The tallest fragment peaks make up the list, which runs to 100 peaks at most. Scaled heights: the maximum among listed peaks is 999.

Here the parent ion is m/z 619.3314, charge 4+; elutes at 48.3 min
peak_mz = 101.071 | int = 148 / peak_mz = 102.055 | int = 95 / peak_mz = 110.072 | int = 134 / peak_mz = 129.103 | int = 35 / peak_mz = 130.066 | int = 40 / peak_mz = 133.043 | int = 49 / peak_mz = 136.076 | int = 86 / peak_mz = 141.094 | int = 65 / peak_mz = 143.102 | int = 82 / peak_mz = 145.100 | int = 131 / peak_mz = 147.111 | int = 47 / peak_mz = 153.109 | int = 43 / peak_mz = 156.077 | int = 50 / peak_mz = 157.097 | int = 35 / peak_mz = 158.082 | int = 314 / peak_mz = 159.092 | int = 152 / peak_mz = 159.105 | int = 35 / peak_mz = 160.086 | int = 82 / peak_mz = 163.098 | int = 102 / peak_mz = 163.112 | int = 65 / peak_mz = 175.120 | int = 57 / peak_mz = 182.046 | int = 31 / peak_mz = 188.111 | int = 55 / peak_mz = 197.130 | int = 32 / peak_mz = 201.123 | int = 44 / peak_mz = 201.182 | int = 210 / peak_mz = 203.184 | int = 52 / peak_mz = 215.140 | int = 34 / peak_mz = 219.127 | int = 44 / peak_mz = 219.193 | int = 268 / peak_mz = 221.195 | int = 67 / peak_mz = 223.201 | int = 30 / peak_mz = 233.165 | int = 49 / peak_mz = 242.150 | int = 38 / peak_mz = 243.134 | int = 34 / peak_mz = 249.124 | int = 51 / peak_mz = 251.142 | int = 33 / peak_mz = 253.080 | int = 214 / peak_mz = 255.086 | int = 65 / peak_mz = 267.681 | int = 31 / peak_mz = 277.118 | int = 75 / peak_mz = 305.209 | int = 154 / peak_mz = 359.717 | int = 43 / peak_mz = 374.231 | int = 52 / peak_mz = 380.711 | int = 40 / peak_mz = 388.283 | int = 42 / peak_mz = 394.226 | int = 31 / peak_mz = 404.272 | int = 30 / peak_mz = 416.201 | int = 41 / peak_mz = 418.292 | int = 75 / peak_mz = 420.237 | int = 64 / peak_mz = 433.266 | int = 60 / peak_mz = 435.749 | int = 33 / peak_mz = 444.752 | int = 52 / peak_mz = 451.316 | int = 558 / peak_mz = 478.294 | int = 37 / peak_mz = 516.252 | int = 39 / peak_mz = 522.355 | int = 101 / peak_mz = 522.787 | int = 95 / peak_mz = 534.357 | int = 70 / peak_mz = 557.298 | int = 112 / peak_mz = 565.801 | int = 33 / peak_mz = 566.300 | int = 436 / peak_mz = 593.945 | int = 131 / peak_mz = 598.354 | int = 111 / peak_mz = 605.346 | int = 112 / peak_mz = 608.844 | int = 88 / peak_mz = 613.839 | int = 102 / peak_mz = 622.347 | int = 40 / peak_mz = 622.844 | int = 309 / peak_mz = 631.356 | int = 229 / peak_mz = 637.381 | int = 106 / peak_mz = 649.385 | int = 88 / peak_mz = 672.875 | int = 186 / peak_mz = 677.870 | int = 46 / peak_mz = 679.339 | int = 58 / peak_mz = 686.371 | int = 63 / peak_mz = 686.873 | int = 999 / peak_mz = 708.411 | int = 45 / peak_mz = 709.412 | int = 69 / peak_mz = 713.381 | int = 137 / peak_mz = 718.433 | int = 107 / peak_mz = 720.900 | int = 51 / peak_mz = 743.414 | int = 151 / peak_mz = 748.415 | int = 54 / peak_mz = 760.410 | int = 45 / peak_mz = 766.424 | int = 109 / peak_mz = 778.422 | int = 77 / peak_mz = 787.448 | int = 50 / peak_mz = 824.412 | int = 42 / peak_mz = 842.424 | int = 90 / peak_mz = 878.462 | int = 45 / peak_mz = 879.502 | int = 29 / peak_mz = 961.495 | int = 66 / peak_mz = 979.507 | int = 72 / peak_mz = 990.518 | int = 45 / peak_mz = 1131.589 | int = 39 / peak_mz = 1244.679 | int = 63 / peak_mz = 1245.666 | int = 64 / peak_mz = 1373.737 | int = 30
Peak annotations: y1 at 451.316, y2 at 598.354, y3 at 713.381, y4 at 842.424, b1 at 420.237, b6++ at 522.787, b7 at 1131.589, b7++ at 566.300, b8 at 1244.679, b8++ at 622.844, b9++ at 686.873, b10++ at 743.414, y2-CH4SO at 534.357, y3-CH4SO at 649.385, y4-CH4SO at 778.422, y4-H2O at 824.412, b7-H2O++ at 557.298, b8-H2O++ at 613.839, b9-H2O++ at 677.870, imm Q at 101.071, imm E at 102.055
Ranked matches:
1. [iTRAQ8plex]-DRPIEESLQLFEDM[Oxidation]K[iTRAQ8plex]: near certain, 99%
PTMs: an iTRAQ 8-plex tag on the N-terminus, oxidation on M14 and an iTRAQ 8-plex tag on K15
Molecular formula: C94[13C]14H176N26[15N]2O35S
Monoisotopic mass: 2473.2984 Da
Species: Penaeus vannamei
Measured neutral mass: 2473.296 Da

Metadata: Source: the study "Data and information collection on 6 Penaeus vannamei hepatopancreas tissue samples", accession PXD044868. The sample is from Penaeus vannamei. Experimental condition: material: hepatopancreas; treatment: white spot syndrome virus infection; time: 12 h post infection. Proteolysis was carried out with trypsin. Data were collected on Q Exactive HF.